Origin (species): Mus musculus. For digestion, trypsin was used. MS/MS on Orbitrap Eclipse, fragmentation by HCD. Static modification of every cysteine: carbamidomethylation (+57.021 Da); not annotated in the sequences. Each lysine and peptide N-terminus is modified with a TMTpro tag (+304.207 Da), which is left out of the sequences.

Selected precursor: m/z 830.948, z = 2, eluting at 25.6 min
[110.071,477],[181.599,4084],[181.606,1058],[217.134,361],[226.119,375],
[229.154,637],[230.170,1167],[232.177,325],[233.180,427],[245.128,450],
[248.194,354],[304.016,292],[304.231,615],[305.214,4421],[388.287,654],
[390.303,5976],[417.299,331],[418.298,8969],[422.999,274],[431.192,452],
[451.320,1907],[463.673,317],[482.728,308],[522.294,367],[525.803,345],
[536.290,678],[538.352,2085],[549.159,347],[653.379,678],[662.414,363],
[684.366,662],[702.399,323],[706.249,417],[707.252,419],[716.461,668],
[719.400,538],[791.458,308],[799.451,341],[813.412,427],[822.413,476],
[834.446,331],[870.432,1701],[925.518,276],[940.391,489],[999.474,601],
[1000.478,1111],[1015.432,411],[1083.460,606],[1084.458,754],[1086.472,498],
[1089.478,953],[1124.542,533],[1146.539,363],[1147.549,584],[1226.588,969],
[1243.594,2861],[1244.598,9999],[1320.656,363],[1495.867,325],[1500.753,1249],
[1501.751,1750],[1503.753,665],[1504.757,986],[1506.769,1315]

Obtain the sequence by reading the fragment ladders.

The precursor, m/z 830.948 with charge state 2+, has neutral mass 1659.881 Da.

For the y series, read from the C-terminus and start from water plus a proton (19.018):
y1 451.320: +432.302 = K(+304.21)
y2 538.352: +87.032 = S
y3 653.379: +115.027 = D
y4 813.412: +160.033 = C(+57.02)
y5 870.432: +57.020 = G
y6 999.474: +129.042 = E
y7 1146.539: +147.065 = F
y8 1243.594: +97.055 = P
Beyond the last y ion, up to the whole peptide (MH+): 417.29 = L/I with the terminal +304.21

b series, read from the N-terminus, beginning at a proton (1.007):
b1 418.298: +417.291 = L/I with the terminal +304.21
b3 662.414: +244.116 = tentatively F + P, or L/I + M, order unknown
b4 791.458: +129.044 = E

This spectrum was matched to IPFEGCDSK, which has a computed mass of 1659.879 Da. The steps do not tell L from I, so the letters chosen there are not shown by the ladders.

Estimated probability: 99%
Identified fragments:
305.214	whole tag
390.303	a1
418.298	b1
431.192	PFEG internal
451.320	y1
538.352	y2
653.379	y3
662.414	b3
706.249	PFEGCD internal
791.458	b4
813.412	y4
870.432	y5
999.474	y6
1146.539	y7
1243.594	y8